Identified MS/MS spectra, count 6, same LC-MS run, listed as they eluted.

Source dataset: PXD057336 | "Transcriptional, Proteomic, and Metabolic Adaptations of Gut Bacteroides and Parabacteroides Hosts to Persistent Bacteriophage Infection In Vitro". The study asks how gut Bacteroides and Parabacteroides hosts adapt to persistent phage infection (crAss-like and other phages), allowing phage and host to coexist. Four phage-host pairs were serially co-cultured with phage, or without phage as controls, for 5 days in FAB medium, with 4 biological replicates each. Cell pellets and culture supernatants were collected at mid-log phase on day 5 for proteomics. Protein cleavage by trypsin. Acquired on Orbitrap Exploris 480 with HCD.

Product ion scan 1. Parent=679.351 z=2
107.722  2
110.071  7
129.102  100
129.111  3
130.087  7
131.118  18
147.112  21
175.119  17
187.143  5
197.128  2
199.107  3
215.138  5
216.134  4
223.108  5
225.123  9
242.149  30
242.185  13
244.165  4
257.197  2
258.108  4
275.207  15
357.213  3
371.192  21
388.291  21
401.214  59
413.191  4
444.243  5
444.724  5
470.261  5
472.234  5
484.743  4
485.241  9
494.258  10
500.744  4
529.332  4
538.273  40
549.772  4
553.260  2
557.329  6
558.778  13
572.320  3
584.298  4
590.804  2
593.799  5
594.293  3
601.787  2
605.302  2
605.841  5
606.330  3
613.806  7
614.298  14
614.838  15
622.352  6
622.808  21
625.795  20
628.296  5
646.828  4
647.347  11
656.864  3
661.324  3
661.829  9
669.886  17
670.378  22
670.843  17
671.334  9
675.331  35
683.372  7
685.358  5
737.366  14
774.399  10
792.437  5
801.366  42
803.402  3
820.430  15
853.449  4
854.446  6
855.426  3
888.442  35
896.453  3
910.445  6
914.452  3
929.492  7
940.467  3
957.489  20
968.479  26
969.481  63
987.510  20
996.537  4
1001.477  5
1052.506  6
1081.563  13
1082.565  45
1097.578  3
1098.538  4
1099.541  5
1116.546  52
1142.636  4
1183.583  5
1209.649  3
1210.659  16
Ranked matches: {"LQEVNVHHPER": 0.99}
Formula: C58H92N20O18; Calculated monoisotopic mass: 1356.6898 Da; Matched intensity: 42%; Bond coverage: 9 of 10; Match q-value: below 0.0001
Fragment matches: imm H at 110.071 | y1+ at 175.119 | b2-NH3+ at 225.123 | b2+ at 242.149 | int. QE at 258.108 | b3+ at 371.192 | y3+ at 401.214 | y7++ at 444.724 | b4+ at 470.261 | y8++ at 494.258 | y4+ at 538.273 | y9-H2O++ at 549.772 | y9++ at 558.778 | b5+ at 584.298 | y10-H2O++ at 613.806 | y10-NH3++ at 614.298 | y10++ at 622.808 | prec-NH3++ at 670.843 | y5+ at 675.331 | b6+ at 683.372 | y6+ at 774.399 | a7+ at 792.437 | b7-NH3+ at 803.402 | b7+ at 820.430 | y7+ at 888.442 | a8+ at 929.492 | b8-NH3+ at 940.467 | b8+ at 957.489 | y8+ at 987.510 | y9-H2O+ at 1098.538 | y9-H2O+ M+1 at 1099.541 | y9+ at 1116.546 | b10+ at 1183.583
Looks chimeric with: IKDSLPTGSM[Oxidation]HR/2 at m/z 679.35, with b2+ at 242.185 | b3+ at 357.213 | b4+ at 444.243 | b5+ at 557.329 | y7+ at 801.366 | y8+ at 914.452 | y9+ at 1001.477

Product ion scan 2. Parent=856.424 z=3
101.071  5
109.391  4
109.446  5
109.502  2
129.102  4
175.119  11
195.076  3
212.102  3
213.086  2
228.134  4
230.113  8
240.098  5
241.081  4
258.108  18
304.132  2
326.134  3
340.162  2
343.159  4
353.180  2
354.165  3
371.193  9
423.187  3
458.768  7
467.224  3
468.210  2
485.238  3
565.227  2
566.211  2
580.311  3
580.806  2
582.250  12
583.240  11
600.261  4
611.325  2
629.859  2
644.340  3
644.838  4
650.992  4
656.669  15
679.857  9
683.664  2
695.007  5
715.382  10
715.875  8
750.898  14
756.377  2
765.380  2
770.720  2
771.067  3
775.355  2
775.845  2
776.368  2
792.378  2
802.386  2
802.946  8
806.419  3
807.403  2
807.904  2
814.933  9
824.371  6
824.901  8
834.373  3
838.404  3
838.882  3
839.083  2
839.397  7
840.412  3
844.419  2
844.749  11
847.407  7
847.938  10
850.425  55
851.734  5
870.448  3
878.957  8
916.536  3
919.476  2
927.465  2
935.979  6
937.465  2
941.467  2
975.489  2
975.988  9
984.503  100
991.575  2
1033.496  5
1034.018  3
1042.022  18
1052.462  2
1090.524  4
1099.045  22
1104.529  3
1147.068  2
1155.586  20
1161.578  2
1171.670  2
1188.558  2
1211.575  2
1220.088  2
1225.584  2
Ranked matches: {"QELNDPNQQAAAQQDTREQVKR": 0.99}
Formula: C103H171N37O40; Calculated monoisotopic mass: 2566.2484 Da; Matched intensity: 70%; Bond coverage: 15 of 21; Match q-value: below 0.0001; Protein match: Protein translocase subunit SecA (secA, A0A6N2WLR3); Location: 1046-1067
Fragment matches: a1+ at 101.071 | y1+ at 175.119 | int. PN at 212.102 | int. DP at 213.086 | int. LN at 228.134 | a2+ at 230.113 | b2-H2O+ at 240.098 | b2-NH3+ at 241.081 | b2+ at 258.108 | int. PNQ at 340.162 | int. LND at 343.159 | b3-H2O+ at 353.180 | b3-NH3+ at 354.165 | b3+ at 371.193 | y7++ at 458.768 | b4-H2O+ at 467.224 | b4-NH3+ at 468.210 | b4+ at 485.238 | y9++ at 580.311 | b5-H2O+ at 582.250 | b5-NH3+ at 583.240 | b5+ at 600.261 | y10++ at 644.340 | y10++ M+1 at 644.838 | y11++ at 679.857 | y12++ at 715.382 | y13++ at 750.898 | y20+++ at 770.720 | y14-NH3++ at 806.419 | y14++ at 814.933 | prec-H2O+++ at 850.425 | y15-NH3++ at 870.448 | y15++ at 878.957 | y7+ at 916.536 | y16-NH3++ at 927.465 | y16++ at 935.979 | y17-H2O++ at 975.489 | y17-NH3++ at 975.988 | y17++ at 984.503 | y18-NH3++ at 1033.496 | y18++ at 1042.022 | y19-NH3++ at 1090.524 | y19++ at 1099.045 | y20-NH3++ at 1147.068 | y20++ at 1155.586 | b21-NH3++ at 1188.558 | y21-NH3++ at 1211.575 | y21++ at 1220.088

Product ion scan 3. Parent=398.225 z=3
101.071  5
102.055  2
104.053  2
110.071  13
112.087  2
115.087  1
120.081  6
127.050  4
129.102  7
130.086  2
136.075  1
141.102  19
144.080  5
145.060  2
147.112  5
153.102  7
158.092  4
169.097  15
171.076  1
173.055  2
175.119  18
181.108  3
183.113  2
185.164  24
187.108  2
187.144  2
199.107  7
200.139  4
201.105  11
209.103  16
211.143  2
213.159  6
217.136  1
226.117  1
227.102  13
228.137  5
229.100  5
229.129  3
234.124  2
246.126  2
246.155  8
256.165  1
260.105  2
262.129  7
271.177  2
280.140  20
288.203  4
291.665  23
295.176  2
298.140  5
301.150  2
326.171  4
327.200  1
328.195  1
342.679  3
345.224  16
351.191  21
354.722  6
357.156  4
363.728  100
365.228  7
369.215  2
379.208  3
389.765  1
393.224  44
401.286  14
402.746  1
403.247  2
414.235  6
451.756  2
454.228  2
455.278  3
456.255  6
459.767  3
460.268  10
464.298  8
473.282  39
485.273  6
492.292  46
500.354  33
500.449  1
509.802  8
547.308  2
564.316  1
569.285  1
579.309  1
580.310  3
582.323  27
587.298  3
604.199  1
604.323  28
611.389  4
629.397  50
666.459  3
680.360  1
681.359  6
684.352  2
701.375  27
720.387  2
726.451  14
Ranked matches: {"HAALVPMQVAR": 0.99}
Formula: C52H89N17O13S; Calculated monoisotopic mass: 1191.6546 Da; Matched intensity: 40%; Bond coverage: 9 of 10; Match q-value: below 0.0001
Fragment matches: imm Q at 101.071 | imm M at 104.053 | imm H at 110.071 | imm R-NH3 at 112.087 | y1-NH3+ at 158.092 | y1+ at 175.119 | a2+ at 181.108 | b2+ at 209.103 | y2-NH3+ at 229.129 | y2+ at 246.155 | int. AAL at 256.165 | b3-H2O+ at 262.129 | b3+ at 280.140 | b6++ at 295.176 | y3-NH3+ at 328.195 | y6-NH3++ at 342.679 | y3+ at 345.224 | y6++ at 351.191 | int. PMQ at 357.156 | a4+ at 365.228 | b4+ at 393.224 | y4-NH3+ at 456.255 | a5+ at 464.298 | y4+ at 473.282 | b5+ at 492.292 | y5-NH3+ at 587.298 | y5+ at 604.323 | y6-NH3+ at 684.352 | y6+ at 701.375 | b7+ at 720.387

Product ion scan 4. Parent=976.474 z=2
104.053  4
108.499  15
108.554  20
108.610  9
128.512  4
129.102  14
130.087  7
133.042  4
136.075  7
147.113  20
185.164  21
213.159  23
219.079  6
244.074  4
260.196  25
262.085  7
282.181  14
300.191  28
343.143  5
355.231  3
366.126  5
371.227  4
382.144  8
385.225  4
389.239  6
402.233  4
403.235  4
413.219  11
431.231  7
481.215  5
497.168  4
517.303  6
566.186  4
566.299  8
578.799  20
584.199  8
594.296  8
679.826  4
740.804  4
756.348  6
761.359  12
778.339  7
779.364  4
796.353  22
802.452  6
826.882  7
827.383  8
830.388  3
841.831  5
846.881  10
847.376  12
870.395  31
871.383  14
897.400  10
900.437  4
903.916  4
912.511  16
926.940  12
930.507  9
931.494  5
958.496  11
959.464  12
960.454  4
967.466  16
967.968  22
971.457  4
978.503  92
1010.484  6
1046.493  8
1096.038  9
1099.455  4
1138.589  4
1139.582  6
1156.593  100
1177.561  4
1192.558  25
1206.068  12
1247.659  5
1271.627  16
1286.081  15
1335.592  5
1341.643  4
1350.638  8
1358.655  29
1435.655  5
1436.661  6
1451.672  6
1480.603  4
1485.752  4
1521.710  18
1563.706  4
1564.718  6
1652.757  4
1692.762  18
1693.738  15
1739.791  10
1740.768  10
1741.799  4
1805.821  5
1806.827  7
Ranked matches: {"VLSMYSDPEQREQEIK": 0.99}
Formula: C83H134N22O30S; Calculated monoisotopic mass: 1950.9357 Da; Matched intensity: 60%; Bond coverage: 12 of 15; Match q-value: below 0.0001
Fragment matches: imm M at 104.053 | y1-H2O+ at 129.102 | y1-NH3+ at 130.087 | imm Y at 136.075 | y1+ at 147.113 | a2+ at 185.164 | b2+ at 213.159 | int. SM at 219.079 | y2+ at 260.196 | b3-H2O+ at 282.181 | b3+ at 300.191 | int. YSD at 366.126 | y3-H2O+ at 371.227 | int. SMY at 382.144 | y3+ at 389.239 | a4+ at 403.235 | b4-H2O+ at 413.219 | b4+ at 431.231 | int. MYSD at 497.168 | y4+ at 517.303 | a5+ at 566.299 | y9++ at 578.799 | b5+ at 594.296 | y11++ at 679.826 | y12++ at 761.359 | b7-H2O+ at 778.339 | b7+ at 796.353 | y13++ at 826.882 | y13++ M+1 at 827.383 | b14++ at 846.881 | b14++ M+1 at 847.376 | y14++ at 870.395 | y15++ at 926.940 | y7+ at 930.507 | prec-H2O++ at 967.466 | prec-NH3++ at 967.968 | y9-H2O+ at 1138.589 | y9+ at 1156.593 | y10+ at 1271.627 | y11-NH3+ at 1341.643 | y11+ at 1358.655 | b12+ at 1435.655 | b12+ M+1 at 1436.661 | y12+ at 1521.710 | b13+ at 1563.706 | b13+ M+1 at 1564.718 | y13+ at 1652.757 | b14+ at 1692.762 | y14+ at 1739.791 | b15+ at 1805.821 | b15+ M+1 at 1806.827

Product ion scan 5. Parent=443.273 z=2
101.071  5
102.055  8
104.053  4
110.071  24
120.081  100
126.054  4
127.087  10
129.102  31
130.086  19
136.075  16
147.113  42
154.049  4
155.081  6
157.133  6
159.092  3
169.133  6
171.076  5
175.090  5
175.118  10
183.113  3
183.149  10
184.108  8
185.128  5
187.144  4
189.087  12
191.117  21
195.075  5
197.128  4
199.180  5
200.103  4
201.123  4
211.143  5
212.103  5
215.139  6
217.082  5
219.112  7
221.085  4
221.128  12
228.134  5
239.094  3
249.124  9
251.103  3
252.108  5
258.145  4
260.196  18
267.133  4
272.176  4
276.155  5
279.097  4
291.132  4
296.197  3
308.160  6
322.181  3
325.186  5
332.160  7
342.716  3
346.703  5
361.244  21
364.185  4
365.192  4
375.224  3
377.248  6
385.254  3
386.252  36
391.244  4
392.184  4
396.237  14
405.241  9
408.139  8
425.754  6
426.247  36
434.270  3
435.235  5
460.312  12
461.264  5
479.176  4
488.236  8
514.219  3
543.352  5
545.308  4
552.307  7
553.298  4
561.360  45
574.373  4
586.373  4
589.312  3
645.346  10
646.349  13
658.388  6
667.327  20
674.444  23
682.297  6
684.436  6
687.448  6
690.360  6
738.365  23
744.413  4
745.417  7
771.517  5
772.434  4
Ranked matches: {"NPLTVTIK": 0.99}
Formula: C40H72N10O12; Calculated monoisotopic mass: 884.5331 Da; Matched intensity: 31%; Bond coverage: 7 of 7; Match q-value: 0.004
Fragment matches: y1-H2O+ at 129.102 | y1-NH3+ at 130.086 | y1+ at 147.113 | a2+ at 184.108 | b2-NH3+ at 195.075 | b2+ at 212.103 | y2+ at 260.196 | y5-H2O++ at 272.176 | b3-NH3+ at 308.160 | b3+ at 325.186 | y3+ at 361.244 | y7-H2O++ at 377.248 | y7++ at 386.252 | prec-H2O++ at 434.270 | y4+ at 460.312 | y5-H2O+ at 543.352 | y5+ at 561.360 | y6+ at 674.444

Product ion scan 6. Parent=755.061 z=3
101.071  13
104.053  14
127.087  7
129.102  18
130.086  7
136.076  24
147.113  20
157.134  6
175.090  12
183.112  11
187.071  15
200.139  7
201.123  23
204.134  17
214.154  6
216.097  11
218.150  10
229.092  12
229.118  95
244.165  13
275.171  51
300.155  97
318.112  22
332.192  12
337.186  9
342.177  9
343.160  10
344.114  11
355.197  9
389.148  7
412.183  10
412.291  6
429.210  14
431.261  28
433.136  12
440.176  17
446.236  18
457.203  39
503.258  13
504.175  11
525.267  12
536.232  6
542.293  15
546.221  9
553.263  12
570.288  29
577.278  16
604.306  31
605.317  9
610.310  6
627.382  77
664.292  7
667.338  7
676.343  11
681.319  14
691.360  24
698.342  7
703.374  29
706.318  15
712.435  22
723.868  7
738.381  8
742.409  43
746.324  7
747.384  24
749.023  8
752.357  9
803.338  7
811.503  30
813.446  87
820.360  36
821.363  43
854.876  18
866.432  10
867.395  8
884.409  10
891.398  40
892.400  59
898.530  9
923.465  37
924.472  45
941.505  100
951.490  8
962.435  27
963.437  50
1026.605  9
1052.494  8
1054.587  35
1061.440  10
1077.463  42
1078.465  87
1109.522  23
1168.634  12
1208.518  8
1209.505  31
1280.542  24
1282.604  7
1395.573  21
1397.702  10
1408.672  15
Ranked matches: {"KGLISNVVSQQGEGYVTGNNAK": 0.99}
Formula: C96H159N29O34; Calculated monoisotopic mass: 2262.1604 Da; Matched intensity: 18%; Bond coverage: 15 of 21; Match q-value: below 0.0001
Fragment matches: imm Q at 101.071 | y1-H2O+ at 129.102 | y1-NH3+ at 130.086 | imm Y at 136.076 | y1+ at 147.113 | y2-H2O+ at 200.139 | y2-NH3+ at 201.123 | y2+ at 218.150 | y3+ at 332.192 | b4+ at 412.291 | y4-NH3+ at 429.210 | y4+ at 446.236 | y5+ at 503.258 | y6+ at 604.306 | y7+ at 703.374 | b7+ at 712.435 | b8+ at 811.503 | y8+ at 866.432 | b9+ at 898.530 | y9+ at 923.465 | y10+ at 1052.494 | y11+ at 1109.522
Looks chimeric with: IDNNLQADPVGVAGK/2 at m/z 755.90, with y2+ at 204.134 | b2+ at 229.118 | y3+ at 275.171 | b3+ at 343.160 | y5+ at 431.261 | b4+ at 457.203 | b5+ at 570.288 | y7+ at 627.382 | b6+ at 698.342 | y8+ at 742.409 | y9+ at 813.446 | b8+ at 884.409 | y10+ at 941.505 | y11+ at 1054.587 | y12+ at 1168.634 | y14+ at 1397.702